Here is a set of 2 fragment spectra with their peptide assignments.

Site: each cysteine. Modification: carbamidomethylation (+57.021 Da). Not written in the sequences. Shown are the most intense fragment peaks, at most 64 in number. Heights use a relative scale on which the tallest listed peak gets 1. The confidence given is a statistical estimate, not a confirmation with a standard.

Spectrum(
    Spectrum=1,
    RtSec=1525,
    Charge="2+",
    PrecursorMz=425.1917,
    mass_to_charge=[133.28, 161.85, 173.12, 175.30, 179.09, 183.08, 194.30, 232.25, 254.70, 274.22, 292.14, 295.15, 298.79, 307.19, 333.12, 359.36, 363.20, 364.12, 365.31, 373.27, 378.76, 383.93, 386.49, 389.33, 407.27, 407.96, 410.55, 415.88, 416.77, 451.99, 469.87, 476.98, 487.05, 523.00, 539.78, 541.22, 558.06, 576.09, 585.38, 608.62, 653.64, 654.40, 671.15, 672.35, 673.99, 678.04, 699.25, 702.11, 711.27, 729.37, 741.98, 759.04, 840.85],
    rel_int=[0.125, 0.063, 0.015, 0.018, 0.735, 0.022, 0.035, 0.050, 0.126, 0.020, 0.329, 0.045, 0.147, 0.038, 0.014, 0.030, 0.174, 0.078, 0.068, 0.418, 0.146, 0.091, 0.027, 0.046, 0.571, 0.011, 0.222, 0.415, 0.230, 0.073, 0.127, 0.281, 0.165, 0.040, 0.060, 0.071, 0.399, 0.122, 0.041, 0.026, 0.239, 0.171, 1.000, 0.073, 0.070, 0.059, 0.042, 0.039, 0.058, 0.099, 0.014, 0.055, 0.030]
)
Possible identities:
  DSAVNAIC, 99%
Formula: C33H56N10O14S
Theoretical neutral mass: 848.3698 Da
Intensity explained: 55%
Fragment assignments: 179.09 = y1, 292.14 = y2, 363.20 = y3, 373.27 = b4, 415.88 = precursor-H2O++, 476.98 = y4, 487.05 = b5, 541.22 = b6-NH3, 558.06 = b6, 576.09 = y5, 671.15 = b7, 672.35 = b7 isotope

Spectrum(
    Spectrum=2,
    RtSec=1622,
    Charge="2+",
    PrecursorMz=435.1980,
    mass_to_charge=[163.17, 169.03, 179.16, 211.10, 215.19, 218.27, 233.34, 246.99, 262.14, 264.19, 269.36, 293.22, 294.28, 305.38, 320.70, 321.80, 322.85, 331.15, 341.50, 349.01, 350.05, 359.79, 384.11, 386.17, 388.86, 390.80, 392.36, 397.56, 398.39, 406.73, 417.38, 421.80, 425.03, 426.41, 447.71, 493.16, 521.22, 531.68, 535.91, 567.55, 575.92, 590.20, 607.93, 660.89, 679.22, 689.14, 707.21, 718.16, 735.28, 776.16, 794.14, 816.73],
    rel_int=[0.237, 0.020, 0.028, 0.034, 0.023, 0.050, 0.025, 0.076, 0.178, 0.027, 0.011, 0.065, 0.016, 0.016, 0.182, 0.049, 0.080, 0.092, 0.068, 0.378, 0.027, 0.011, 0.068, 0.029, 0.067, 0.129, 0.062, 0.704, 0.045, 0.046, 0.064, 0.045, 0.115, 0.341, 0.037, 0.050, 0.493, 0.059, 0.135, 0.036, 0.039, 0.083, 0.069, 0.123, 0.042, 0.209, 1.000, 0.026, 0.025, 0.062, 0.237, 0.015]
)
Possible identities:
  YEEVSVSG, 99%
Formula: C37H56N8O16
Theoretical neutral mass: 868.3814 Da
Intensity explained: 56%
Fragment assignments: 163.17 = y2, 262.14 = y3, 293.22 = b2, 331.15 = y4-H2O, 349.01 = y4, 350.05 = y4 isotope, 426.41 = precursor-H2O++, 493.16 = a4, 521.22 = b4, 590.20 = b5-H2O, 689.14 = b6-H2O, 707.21 = b6, 776.16 = b7-H2O, 794.14 = b7

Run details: Material from Homo sapiens was analysed. Enzyme: trypsin. These spectra were measured on LTQ Orbitrap Velos. Fragment masses are of low resolution, good to about 0.5 m/z.